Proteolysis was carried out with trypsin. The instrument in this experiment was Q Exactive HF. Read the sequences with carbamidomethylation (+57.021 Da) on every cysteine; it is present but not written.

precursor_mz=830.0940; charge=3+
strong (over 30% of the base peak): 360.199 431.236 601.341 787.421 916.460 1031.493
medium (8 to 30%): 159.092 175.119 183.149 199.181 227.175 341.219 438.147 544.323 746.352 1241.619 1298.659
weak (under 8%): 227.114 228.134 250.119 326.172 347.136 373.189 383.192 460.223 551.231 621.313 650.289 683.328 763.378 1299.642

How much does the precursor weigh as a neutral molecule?
2487.260 Da. Working: subtract the proton mass 1.00728 from the m/z, then multiply by 3.

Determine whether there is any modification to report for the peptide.
No.

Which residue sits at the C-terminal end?
Arginine, written R.

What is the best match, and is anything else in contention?
LINYCLVVGGTGPLDEWGIAGQR (prob. 98%)

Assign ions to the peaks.
175.119 = y1; 360.199 = y3; 431.236 = y4; 544.323 = y5; 601.341 = y6; 787.421 = y7; 916.460 = y8; 1031.493 = y9; 1241.619 = y11; 621.313 = y11 2+; 1298.659 = y12; 227.175 = b2; 341.219 = b3; 199.181 = a2; 228.134 = internal-IN; 326.172 = internal-PLD; 373.189 = internal-CLV; 383.192 = internal-GPLD; 438.147 = internal-NYC; 551.231 = internal-INYC; 159.092 = immonium W

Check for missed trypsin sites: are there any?
No site was missed.

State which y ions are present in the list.
y1, y3, y4, y5, y6, y7, y8, y9, y11 and y12.

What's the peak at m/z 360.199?
m/z 360.199 = y3; the last 3 residues (GQR), charge 1+.

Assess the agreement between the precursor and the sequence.
theoretical_mz=830.0933; error=+0.9 ppm.